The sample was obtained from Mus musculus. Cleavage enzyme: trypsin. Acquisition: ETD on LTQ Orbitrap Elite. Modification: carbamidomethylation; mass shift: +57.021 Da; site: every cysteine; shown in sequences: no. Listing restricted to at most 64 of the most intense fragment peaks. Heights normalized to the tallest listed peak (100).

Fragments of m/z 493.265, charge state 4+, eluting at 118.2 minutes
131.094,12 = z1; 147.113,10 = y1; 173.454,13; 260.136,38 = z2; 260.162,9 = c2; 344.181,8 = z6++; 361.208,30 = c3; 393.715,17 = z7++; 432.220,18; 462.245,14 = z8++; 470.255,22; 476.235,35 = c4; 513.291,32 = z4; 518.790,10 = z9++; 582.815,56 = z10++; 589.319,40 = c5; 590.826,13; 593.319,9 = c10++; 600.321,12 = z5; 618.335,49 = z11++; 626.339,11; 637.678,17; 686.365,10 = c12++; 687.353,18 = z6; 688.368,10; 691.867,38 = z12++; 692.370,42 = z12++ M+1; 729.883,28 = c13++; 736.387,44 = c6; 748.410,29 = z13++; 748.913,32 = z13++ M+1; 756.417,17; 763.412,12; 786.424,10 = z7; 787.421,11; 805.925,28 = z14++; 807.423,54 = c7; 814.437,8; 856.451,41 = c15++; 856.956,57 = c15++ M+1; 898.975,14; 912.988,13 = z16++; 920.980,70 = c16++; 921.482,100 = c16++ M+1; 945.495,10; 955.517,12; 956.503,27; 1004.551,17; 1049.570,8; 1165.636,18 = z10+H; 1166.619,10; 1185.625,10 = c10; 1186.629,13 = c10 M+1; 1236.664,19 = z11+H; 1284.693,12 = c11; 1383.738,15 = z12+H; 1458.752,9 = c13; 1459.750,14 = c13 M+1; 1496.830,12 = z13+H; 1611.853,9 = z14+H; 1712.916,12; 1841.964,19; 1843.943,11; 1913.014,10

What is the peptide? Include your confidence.
1. EITDLFAQLHVSSRPEK (99%)

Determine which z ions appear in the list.
z1, z2, z4, z5, z6, z7, z8, z9, z10, z11, z12, z13, z14 and z16.